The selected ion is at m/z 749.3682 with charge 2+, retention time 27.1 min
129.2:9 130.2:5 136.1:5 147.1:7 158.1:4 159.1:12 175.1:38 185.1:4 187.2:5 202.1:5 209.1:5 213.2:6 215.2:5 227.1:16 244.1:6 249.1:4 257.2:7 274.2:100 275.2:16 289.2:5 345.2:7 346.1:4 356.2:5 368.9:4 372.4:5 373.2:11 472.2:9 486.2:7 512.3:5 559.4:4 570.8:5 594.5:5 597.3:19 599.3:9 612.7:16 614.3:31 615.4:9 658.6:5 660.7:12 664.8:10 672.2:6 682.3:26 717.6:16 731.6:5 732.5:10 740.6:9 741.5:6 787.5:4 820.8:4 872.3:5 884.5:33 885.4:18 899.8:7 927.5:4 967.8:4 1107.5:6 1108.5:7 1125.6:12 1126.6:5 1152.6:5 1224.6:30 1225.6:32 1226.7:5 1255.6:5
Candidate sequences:
  SREPELGDQPDVR: 99%
Chemical formula: C61H100N20O24
Monoisotopic mass: 1496.7219 Da
Share of listed intensity explained: 55%
Backbone bonds with an ion: 7 of 12
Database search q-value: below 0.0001
From protein: Saccharopine dehydrogenase (MSMEG_4632, A0R157)
Order not fixed by the main ion series: S1-R2, P4-E5, L6-D8, P10-D11
Fragment ions: 158.1 y1-NH3+ | 175.1 y1+ | 227.1 b2-NH3+ | 244.1 b2+ | 257.2 y2-NH3+ | 274.2 y2+ | 345.2 a3+ | 356.2 b3-NH3+ | 373.2 b3+ | 486.2 y4+ | 597.3 y5-NH3+ | 599.3 b5+ | 614.3 y5+ | 615.4 y5+ iso1 | 740.6 parent-H2O++ | 884.5 b8+ | 885.4 b8+ iso1 | 1107.5 y10-H2O+ | 1108.5 y10-NH3+ | 1125.6 y10+ | 1126.6 y10+ iso1 | 1224.6 b11+

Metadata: Sample: Mycolicibacterium smegmatis. Sample conditions: material: whole cells; medium: Middlebrook 7H9; time: mid-exponential phase (OD600 0.8); genotype: nagA deletion mutant. Proteolysis was carried out with trypsin. Data acquired on Orbitrap Fusion. Expect fragment mass errors of up to 0.5 m/z.